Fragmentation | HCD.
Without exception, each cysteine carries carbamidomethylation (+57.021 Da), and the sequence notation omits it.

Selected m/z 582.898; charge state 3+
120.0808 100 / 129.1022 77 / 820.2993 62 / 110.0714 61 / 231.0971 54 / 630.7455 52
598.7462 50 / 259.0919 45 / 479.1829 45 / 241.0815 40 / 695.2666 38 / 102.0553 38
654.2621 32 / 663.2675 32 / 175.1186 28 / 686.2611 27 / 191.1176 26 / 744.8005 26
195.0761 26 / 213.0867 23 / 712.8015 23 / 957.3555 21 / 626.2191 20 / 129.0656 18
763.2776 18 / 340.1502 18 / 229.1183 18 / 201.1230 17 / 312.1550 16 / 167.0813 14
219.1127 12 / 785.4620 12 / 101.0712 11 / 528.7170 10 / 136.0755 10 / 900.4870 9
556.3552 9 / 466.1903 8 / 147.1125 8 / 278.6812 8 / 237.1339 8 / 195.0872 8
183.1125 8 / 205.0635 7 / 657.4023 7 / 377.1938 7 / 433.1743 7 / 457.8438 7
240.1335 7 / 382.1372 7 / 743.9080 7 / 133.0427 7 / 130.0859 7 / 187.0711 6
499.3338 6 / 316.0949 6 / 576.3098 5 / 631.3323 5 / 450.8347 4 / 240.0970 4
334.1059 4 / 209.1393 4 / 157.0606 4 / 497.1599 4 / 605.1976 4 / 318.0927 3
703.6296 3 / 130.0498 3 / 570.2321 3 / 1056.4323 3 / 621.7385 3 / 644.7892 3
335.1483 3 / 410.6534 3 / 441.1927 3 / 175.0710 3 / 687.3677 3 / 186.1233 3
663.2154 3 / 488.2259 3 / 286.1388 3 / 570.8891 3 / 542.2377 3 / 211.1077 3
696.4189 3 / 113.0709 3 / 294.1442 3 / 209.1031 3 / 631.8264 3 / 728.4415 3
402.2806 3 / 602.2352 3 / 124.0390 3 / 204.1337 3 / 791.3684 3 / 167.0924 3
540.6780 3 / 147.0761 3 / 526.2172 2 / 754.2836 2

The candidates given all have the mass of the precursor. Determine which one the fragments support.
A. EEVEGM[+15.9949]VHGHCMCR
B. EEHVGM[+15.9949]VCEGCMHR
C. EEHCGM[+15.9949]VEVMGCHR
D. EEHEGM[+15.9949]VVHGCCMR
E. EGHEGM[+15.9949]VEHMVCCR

Select A (EEVEGM[+15.9949]VHGHCMCR).

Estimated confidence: secure
Assignments:
| m/z | ion |
|---|---|
| 102.0553 | a1 |
| 110.0714 | H immonium |
| 133.0427 | C(cam) immonium |
| 167.0924 | internal-HG-CO |
| 175.1186 | y1 |
| 187.0711 | internal-EG |
| 195.0872 | internal-HG |
| 201.1230 | internal-EV-CO |
| 205.0635 | internal-GM[+15.9949] |
| 209.1393 | internal-VH-CO |
| 211.1077 | internal-EV-H2O |
| 229.1183 | internal-EV |
| 231.0971 | a2 |
| 237.1339 | internal-VH |
| 241.0815 | b2-H2O |
| 259.0919 | b2 |
| 286.1388 | internal-VEG |
| 316.0949 | internal-EGM[+15.9949]-H2O |
| 334.1059 | internal-EGM[+15.9949] |
| 335.1483 | y2 |
| 340.1502 | b3-H2O |
| 410.6534 | y6²⁺ |
| 433.1743 | internal-VEGM[+15.9949] |
| 441.1927 | internal-GM[+15.9949]VH |
| 466.1903 | y3 |
| 479.1829 | y7²⁺ |
| 526.2172 | b5-H2O |
| 528.7170 | y8²⁺ |
| 570.2321 | y9-CH4SO²⁺ |
| 598.7462 | y10-CH4SO²⁺ |
| 602.2352 | y9²⁺ |
| 626.2191 | y4 |
| 630.7455 | y10²⁺ |
| 663.2675 | y11-CH4SO²⁺ |
| 686.2611 | y11-H2O²⁺ |
| 695.2666 | y11²⁺ |
| 712.8015 | y12-CH4SO²⁺ |
| 744.8005 | y12²⁺ |
| 763.2776 | y5 |
| 820.2993 | y6 |
| 957.3555 | y7 |
| 1056.4323 | y8 |